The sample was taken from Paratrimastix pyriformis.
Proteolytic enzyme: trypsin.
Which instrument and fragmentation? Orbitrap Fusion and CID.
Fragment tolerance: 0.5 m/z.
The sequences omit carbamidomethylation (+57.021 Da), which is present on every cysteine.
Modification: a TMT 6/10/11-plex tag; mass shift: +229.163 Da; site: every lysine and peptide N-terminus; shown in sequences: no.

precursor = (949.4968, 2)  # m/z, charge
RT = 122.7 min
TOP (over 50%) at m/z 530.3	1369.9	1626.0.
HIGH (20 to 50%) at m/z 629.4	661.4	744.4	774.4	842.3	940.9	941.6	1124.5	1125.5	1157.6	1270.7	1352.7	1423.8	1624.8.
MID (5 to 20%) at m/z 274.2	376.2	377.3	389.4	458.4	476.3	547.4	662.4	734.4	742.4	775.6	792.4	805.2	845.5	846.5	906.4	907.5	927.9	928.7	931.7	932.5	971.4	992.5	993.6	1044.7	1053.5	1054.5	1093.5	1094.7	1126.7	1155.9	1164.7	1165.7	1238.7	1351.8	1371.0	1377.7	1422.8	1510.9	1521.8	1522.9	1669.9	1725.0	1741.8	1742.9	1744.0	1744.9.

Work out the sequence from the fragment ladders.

The precursor at m/z 949.4968 with charge 2+ has a neutral mass of 1896.979 Da.

y ladder, starting at 19.018 for water plus a proton, read from the C-terminus:
y2 274.2: +255.2 = a gap that could be R + V
y? 734.4: +460.2 = an unassigned stretch
y? 906.4: +172.0 = a gap that could be A + T, or D + G
y? 1053.5: +147.1 = F
y? 1124.5: +71.0 = A
y? 1351.8: +227.3 = a gap that could be A + R, or L/I + N, or Q + V
y? 1422.8: +71.0 = A
y? 1521.8: +99.0 = V
The last y ion falls 376.2 short of MH+, which corresponds to F with the terminal +229.16

From the N-terminus, the b series, with one proton (1.007) as its origin:
b1 377.3: +376.3 = F with the terminal +229.16
b2 476.3: +99.0 = V
b3 547.4: +71.1 = A
b4 661.4: +114.0 = N
b5 774.4: +113.0 = L/I
b6 845.5: +71.1 = A
b7 992.5: +147.0 = F
b8 1093.5: +101.0 = T
b9 1164.7: +71.2 = A
b? 1624.8: +460.1 = an unassigned stretch
From the last b ion to the whole peptide (MH+ - H2O): 255.2 = a gap that could be R + V

Partial sequence: FVANLAFTA[gap 460.1][gap 255.2]. Mass does not tell L from I, so L stands for either.

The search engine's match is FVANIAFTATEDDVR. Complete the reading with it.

TEDD accounts for the 460.1 gap (calc. 460.144).
VR accounts for the 255.2 gap (calc. 255.170).
Whole peptide: calculated 1896.978 Da, measured 1896.979.

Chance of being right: 0.99
Fragment annotation: 274.2 (y2), 377.3 (b1), 458.4 (b2-H2O), 476.3 (b2), 547.4 (b3), 661.4 (b4), 662.4 (b4 M+1), 734.4 (y6), 774.4 (b5), 775.6 (b5 M+1), 845.5 (b6), 906.4 (y8), 940.9 (p-H2O++), 992.5 (b7), 1053.5 (y9), 1093.5 (b8), 1124.5 (y10), 1164.7 (b9), 1165.7 (b9 M+1), 1351.8 (y12), 1377.7 (b11-NH3), 1422.8 (y13), 1521.8 (y14), 1624.8 (b13)